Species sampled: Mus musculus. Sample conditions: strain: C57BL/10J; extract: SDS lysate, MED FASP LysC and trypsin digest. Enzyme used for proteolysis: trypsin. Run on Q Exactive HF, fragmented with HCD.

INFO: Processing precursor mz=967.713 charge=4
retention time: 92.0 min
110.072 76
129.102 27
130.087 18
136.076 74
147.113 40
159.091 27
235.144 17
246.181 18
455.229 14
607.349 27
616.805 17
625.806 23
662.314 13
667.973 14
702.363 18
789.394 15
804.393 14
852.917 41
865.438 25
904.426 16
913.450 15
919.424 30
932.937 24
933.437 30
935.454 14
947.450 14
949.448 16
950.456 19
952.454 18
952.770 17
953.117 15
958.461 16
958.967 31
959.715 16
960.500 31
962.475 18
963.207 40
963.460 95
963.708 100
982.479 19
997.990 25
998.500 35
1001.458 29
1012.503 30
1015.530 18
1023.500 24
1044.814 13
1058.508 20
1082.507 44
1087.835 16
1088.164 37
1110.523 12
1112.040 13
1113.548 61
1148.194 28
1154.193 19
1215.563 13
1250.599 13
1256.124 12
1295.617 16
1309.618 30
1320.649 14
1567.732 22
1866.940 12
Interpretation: REVMSVSYASTNLEWLHGCPPPYHTFEEPTYVK - high, 99%
Mods: none
Intensity explained: 71%
Cleavages seen: 20 of 32
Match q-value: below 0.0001
Residues the ladder does not order: R1-V6, T11-L13, W15-L16, P21-Y23, P29-Y31
Annotated peaks: 963.71 precursor-NH3^4 13C; 963.46 precursor-NH3^4; 110.07 immonium H; 136.08 immonium Y; 1113.55 y9; 1082.51 b19^2; 852.92 y14^2; 147.11 y1; 963.21 precursor-H2O^4; 1088.16 b28^3 13C; 933.44 y16^2 13C; 1012.50 y8; 1309.62 b23^2; 1001.46 y17^2; 129.10 y1-H2O; 607.35 y5; 159.09 immonium W; 865.44 y7; 1023.50 b9; 932.94 y16^2; 625.81 y10^2; 1567.73 b14; 952.45 b8; 702.36 b6; 246.18 y2; 130.09 y1-NH3; 616.81 y10-H2O^2; 952.77 b25^3; 1087.84 b28^3; 904.43 y15^2; 789.39 b7; 667.97 y17^3; 804.39 y13^2; 455.23 internal-PPPY; 1250.60 y10; 1044.81 b27^3; 1215.56 y20^2; 1110.52 b10; 1866.94 b16